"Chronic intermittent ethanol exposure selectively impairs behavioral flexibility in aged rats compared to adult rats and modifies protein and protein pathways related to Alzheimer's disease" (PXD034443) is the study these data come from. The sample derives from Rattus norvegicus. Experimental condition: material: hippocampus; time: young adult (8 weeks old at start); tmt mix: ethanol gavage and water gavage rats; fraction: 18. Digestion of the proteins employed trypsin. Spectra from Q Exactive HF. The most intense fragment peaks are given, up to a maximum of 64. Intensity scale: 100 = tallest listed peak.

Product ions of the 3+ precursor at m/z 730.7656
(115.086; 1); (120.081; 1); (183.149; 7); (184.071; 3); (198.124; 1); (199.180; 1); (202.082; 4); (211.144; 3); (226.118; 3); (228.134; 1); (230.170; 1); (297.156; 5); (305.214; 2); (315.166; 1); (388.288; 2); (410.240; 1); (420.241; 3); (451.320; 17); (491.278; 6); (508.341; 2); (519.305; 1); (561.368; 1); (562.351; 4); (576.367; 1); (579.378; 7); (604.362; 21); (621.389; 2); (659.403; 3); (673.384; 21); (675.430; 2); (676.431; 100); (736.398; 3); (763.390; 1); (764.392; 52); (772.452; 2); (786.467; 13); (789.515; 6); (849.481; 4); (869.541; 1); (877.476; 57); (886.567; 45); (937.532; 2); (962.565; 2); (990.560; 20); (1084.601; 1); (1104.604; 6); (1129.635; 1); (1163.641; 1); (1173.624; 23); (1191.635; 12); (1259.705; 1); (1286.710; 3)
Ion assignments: 676.431 y3 | 877.476 b5 | 764.392 b4 | 886.567 y5 | 1173.624 b8-H2O | 604.362 b3 | 990.560 b6 | 451.320 y1 | 1191.635 b8 | 579.378 y2 | 183.149 internal-IP-CO | 789.515 y4 | 491.278 b2 | 1104.604 b7 | 297.156 internal-INS-H2O | 849.481 a5 | 202.082 internal-NS | 562.351 y2-NH3 | 211.144 internal-IP | 659.403 y3-NH3 | 420.241 b1 | 1286.710 b9-H2O | 226.118 internal-PQ | 736.398 a4 | 184.071 internal-NS-H2O | 305.214 intact tag | 962.565 a6 | 315.166 internal-INS | 561.368 y2-H2O | 869.541 y5-NH3 | 228.134 internal-IN | 576.367 a3 | 1163.641 a8 | 198.124 internal-PQ-CO
Shortlist:
1) (+304.21)-DALC(+57.02)LINSIPLPQK(+304.21): 99%
PTMs: a TMTpro tag on the N-terminus, carbamidomethylation on C4 and a TMTpro tag on K14; Precursor error: +0.5 ppm; Matched intensity: 88%; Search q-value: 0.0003; Protein match: Vacuolar protein sorting 13 homolog C (Vps13c, A0A8I5ZMR7); Residues: 800-813; Organism: Rattus norvegicus; Neutral mass: 2189.275 Da; Residues the ladder does not order: none